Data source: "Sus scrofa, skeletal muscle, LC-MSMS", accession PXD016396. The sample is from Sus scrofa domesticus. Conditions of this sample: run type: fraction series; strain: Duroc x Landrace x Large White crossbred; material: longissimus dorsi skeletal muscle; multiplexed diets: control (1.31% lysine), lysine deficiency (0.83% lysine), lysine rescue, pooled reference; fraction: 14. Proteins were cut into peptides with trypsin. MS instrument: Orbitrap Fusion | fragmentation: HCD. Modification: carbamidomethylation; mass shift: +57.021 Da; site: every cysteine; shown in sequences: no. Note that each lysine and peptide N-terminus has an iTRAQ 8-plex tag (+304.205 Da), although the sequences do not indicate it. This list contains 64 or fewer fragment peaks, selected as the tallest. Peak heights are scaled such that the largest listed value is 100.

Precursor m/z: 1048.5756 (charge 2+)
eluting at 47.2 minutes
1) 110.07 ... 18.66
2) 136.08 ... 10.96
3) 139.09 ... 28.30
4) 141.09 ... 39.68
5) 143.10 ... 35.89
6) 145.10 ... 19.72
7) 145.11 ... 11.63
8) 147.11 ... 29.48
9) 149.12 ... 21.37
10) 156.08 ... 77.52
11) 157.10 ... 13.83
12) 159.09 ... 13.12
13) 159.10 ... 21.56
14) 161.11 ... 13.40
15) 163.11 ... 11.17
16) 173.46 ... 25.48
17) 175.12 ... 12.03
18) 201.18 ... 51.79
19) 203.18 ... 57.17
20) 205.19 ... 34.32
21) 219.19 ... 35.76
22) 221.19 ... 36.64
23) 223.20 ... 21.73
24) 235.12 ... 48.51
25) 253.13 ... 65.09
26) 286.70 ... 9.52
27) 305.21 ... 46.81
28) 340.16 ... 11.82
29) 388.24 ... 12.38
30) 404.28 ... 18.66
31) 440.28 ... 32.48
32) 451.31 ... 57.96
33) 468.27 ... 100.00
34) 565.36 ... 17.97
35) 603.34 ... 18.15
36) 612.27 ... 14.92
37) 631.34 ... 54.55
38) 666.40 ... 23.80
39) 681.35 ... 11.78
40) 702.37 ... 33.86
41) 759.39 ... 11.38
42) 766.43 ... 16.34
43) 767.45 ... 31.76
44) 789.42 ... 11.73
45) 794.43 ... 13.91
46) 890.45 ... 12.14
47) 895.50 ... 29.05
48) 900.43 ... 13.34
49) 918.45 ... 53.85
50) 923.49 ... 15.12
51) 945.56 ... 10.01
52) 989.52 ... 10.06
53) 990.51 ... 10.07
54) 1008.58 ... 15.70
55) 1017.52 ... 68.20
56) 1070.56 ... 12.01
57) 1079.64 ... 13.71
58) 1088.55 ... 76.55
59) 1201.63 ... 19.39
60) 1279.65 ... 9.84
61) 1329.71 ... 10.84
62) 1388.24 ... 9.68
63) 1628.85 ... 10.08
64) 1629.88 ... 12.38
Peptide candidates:
1. YYASEVAIQTTNK, 99%
Elemental formula: C80[13C]14H150N22[15N]2O29
Calculated monoisotopic mass: 2095.1411 Da
Precursor mass error: -2.1 ppm
Backbone bonds with an ion: 12 of 12
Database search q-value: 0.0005
Neutral mass: 2095.137 Da
Stretches of unproven order: none
Assignments:
immonium Y 136.08
a1 440.28
y1 451.31
b1 468.27
y2 565.36
a2 603.34
b2 631.34
y3 666.40
b3 702.37
y4 767.45
b4 789.42
a5 890.45
y5 895.50
b5-H2O 900.43
b5 918.45
a6 989.52
a6 13C 990.51
y6 1008.58
b6 1017.52
b7-H2O 1070.56
y7 1079.64
b7 1088.55
b8 1201.63
b9 1329.71
y12 1628.85